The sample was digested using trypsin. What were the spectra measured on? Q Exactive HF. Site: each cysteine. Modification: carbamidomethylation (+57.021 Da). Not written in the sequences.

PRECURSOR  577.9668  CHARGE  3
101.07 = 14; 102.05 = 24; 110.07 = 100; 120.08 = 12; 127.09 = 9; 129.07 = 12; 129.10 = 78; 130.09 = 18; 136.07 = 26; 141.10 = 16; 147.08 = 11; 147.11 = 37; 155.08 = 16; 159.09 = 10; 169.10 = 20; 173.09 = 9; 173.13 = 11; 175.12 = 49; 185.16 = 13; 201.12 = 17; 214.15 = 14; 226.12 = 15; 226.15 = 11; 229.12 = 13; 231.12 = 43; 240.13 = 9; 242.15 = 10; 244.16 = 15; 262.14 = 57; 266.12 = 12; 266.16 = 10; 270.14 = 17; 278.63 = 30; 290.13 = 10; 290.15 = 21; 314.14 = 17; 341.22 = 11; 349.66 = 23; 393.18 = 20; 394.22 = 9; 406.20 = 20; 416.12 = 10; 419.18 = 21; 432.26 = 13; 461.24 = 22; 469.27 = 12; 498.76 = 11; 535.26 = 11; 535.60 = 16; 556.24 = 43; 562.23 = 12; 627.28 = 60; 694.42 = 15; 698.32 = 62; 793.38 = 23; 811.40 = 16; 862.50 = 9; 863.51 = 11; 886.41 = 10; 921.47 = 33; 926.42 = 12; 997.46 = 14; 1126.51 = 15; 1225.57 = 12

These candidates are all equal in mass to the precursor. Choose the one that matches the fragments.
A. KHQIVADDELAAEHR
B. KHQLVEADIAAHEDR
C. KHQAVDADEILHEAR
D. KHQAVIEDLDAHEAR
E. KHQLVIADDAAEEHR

Candidate B. Per candidate, the matched b and y ions number 5 for A, 19 for B, 3 for C, 10 for D and 5 for E.

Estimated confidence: confident, 99%
What each peak is: 101.07 immonium Q; 102.05 immonium E; 110.07 immonium H; 175.12 y1; 201.12 internal VE-CO; 214.15 internal QL-CO; 229.12 internal VE; 242.15 internal QL; 266.12 internal HQ; 266.16 b2; 278.63 y4^2; 290.15 y2; 314.14 y5^2; 341.22 internal QLV; 349.66 y6^2; 394.22 b3; 406.20 y7^2; 419.18 y3; 461.24 b8^2; 535.26 y14^3; 535.60 y14^3 13C; 556.24 y4; 627.28 y5; 698.32 y6; 793.38 y14-H2O^2; 811.40 y7; 921.47 b8; 926.42 y8; 997.46 y9; 1126.51 y10; 1225.57 y11